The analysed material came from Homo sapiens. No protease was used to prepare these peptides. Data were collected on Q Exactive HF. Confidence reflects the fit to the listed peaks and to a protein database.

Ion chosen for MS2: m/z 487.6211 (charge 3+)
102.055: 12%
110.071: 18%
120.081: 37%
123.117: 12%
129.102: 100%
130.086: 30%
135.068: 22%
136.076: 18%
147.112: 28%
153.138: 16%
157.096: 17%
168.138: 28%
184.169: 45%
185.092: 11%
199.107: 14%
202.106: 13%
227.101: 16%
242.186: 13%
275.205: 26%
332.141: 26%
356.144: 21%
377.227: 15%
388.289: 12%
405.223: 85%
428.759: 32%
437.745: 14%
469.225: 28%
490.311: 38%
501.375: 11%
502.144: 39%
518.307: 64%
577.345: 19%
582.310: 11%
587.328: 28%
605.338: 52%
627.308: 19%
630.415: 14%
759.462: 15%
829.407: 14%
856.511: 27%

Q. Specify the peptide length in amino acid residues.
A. 12 residues in total.

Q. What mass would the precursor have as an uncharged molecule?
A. From (m/z − 1.00728) × 3 we get 1459.841 Da.

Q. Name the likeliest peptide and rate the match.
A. RTFISPEELIKK
How sure: 99%

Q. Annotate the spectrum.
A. 102.055 is immonium E, 120.081 is immonium F, 129.102 is y1-H2O, 130.086 is y1-NH3, 147.112 is y1, 157.096 is internal-SP-CO, 185.092 is internal-SP, 199.107 is internal-PE-CO, 227.101 is internal-PE, 242.186 is internal-IK, 275.205 is y2, 356.144 is internal-PEE, 377.227 is a3, 388.289 is y3, 405.223 is b3, 428.759 is y7 2+, 469.225 is internal-PEEL, 490.311 is a4, 501.375 is y4, 518.307 is b4, 577.345 is a5, 582.310 is internal-PEELI, 587.328 is b5-H2O, 605.338 is b5, 630.415 is y5, 759.462 is y6, 856.511 is y7

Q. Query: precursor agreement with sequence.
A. The error is +1.1 ppm relative to the theoretical m/z of 487.6206.

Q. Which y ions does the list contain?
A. y1, y2, y3, y4, y5, y6 and y7.

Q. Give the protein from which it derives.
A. Rap guanine nucleotide exchange factor 1 (RAPGEF1, Q13905), residues 724 to 735.

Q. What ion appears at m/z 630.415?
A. For m/z 630.415, the assignment is y5: the last 5 residues (ELIKK), charge 1+.